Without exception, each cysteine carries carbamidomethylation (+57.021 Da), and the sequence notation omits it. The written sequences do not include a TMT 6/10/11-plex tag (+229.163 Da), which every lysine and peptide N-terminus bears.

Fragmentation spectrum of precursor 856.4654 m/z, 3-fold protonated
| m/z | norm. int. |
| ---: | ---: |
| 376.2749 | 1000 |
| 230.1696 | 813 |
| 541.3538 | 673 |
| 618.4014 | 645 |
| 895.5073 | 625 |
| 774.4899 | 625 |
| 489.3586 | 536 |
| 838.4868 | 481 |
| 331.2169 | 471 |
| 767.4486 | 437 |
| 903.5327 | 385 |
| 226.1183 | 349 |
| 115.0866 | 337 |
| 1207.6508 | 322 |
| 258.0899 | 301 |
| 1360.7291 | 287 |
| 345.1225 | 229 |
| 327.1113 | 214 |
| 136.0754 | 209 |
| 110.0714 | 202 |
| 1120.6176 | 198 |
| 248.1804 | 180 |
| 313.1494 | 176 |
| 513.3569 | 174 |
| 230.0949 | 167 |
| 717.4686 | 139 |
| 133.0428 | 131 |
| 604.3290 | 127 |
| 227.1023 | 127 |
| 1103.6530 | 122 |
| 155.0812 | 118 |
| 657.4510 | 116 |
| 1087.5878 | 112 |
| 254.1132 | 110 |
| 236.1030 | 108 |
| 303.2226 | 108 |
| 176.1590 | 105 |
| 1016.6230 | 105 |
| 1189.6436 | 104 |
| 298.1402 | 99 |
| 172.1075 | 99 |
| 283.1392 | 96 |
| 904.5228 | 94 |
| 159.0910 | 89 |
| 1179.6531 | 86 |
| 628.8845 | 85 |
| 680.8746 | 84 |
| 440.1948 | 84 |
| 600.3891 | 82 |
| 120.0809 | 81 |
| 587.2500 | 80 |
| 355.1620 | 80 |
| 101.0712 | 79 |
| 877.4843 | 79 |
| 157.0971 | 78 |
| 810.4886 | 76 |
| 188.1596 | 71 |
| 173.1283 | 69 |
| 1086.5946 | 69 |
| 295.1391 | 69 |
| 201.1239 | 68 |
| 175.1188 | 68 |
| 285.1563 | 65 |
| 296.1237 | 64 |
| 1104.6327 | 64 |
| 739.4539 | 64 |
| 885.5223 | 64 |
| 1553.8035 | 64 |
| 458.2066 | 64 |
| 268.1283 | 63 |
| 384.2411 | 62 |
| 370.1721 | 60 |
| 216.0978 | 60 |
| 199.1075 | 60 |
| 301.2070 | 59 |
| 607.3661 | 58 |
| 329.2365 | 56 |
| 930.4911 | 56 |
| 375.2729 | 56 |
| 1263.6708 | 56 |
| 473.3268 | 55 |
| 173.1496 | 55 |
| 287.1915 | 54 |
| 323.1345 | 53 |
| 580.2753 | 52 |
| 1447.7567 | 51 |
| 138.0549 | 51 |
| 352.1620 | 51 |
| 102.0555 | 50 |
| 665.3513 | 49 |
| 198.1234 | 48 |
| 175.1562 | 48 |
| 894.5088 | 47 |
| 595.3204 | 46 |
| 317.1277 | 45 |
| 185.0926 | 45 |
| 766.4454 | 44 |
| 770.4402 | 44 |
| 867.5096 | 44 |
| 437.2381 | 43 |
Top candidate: TPLPEAGPQSPCSLEGVEIK (very high)
Modified residues: only the fixed ones
Precursor error: +1.0 ppm
Backbone bonds with an ion: 16 of 19
Protein: Complement factor B (CFB, P81187)
Protein positions: 26-45
Termini: one end was not made by the enzyme
Identified fragments: 101.0712 imm. Q, 102.0555 imm. E, 133.0428 imm. C(cam), 155.0812 int. GP, 157.0971 int. GV, 173.1283 int. SL-CO, 185.0926 int. SP, 198.1234 int. PQ-CO, 199.1075 int. PE-CO, 201.1239 int. SL, 216.0978 int. QS, 226.1183 int. PQ, 227.1023 int. PE, 230.0949 int. PC-CO, 230.1696 cleaved tag, 258.0899 int. PC, 283.1392 int. GPQ, 295.1391 int. PQS-H2O, 298.1402 int. PEA, 303.2226 a1, 313.1494 int. PQS, 327.1113 int. SPC-H2O, 331.2169 b1, 345.1225 int. SPC, 355.1620 int. PEAG, 370.1721 int. GPQS, 376.2749 y1, 437.2381 int. PLPE, 458.2066 int. PCSL, 489.3586 y2, 513.3569 a3, 541.3538 b3, 580.2753 int. PEAGPQ, 587.2500 int. PCSLE, 600.3891 y3-H2O, 618.4014 y3, 680.8746 y10(2+), 717.4686 y4, 739.4539 a5, 767.4486 b5, 774.4899 y5, 810.4886 a6, 838.4868 b6, 867.5096 a7, 885.5223 y6-H2O, 895.5073 b7, 903.5327 y6, 1016.6230 y7, 1103.6530 y8, 1120.6176 b9, 1179.6531 a10, 1189.6436 b10-H2O, 1207.6508 b10, 1263.6708 y9, 1360.7291 y10, 1447.7567 y11

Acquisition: The sample is from Bos taurus. Recorded for this sample: strain: Holstein; material: blood plasma. The peptides come from proteins digested with trypsin. Which instrument? Q Exactive Plus.